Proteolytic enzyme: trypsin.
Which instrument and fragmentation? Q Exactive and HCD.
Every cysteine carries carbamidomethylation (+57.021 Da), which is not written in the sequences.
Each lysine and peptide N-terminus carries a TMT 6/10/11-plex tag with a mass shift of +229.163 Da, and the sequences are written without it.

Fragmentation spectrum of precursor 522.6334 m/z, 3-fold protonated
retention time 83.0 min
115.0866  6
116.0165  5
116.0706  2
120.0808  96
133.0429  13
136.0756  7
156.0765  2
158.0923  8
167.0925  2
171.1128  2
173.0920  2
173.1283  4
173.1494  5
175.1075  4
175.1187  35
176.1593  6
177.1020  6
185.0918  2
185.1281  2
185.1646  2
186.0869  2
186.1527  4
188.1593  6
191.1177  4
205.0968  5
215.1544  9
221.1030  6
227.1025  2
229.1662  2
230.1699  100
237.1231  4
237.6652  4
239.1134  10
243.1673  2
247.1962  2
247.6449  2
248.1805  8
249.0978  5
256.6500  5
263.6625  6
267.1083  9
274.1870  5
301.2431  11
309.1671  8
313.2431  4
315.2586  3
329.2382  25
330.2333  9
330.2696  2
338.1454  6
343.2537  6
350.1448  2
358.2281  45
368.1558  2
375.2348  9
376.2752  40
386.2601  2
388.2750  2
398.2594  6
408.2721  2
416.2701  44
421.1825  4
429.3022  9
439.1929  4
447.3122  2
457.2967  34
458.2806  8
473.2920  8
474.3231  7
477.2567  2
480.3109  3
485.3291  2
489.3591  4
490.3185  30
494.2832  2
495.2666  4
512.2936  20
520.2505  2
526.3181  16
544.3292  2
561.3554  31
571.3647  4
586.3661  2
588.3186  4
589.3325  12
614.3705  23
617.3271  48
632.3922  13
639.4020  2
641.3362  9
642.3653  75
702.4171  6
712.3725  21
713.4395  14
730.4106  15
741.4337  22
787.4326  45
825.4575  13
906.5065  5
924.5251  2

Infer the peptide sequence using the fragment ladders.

For the precursor at m/z 522.6334 in charge state 3+, the neutral mass is 1564.878 Da.

y-ion series, C-terminus onward, starting at 19.018 (water plus a proton):
y1 175.1187: +156.1009 = R
y2 274.1870: +99.0683 = V
y3 375.2348: +101.0478 = T
y4 512.2936: +137.0588 = H
y5 641.3362: +129.0426 = E
y6 712.3725: +71.0363 = A
y7 825.4575: +113.0850 = L/I
y8 924.5251: +99.0676 = V
From the last y ion to the intact peptide (MH+): 641.36 = a gap, not read here

b series from the N-terminal end, starting value H+ (1.007):
b1 329.2382: +328.2309 = V with the terminal +229.16
b2 416.2701: +87.0319 = S
b4 642.3653: +226.0952 = possibly E + P (order not shown)
b5 741.4337: +99.0684 = V

Putting the steps together: VS<gap 226.0952>VLAEHTVR. This is not a full sequence. L stands for leucine or isoleucine, which have the same mass.

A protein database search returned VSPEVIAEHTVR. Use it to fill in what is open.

PE weighs 226.095, for the gap of 226.0952.
Its calculated mass is 1564.878 Da, and the precursor gives 1564.878.

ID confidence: secure, 99%
Fragment assignments: 158.0923 y1-NH3; 175.1187 y1; 230.1699 cleaved tag; 247.6449 y4-H2O++; 256.6500 y4++; 274.1870 y2; 301.2431 a1; 329.2382 b1; 338.1454 AEH internal; 350.1448 EHT-H2O internal; 368.1558 EHT internal; 375.2348 y3; 388.2750 a2; 398.2594 b2-H2O; 416.2701 b2; 439.1929 AEHT internal; 485.3291 a3; 494.2832 y4-H2O; 495.2666 y4-NH3; 512.2936 y4; 614.3705 a4; 641.3362 y5; 642.3653 b4; 712.3725 y6; 713.4395 a5; 741.4337 b5; 825.4575 y7; 906.5065 y8-H2O; 924.5251 y8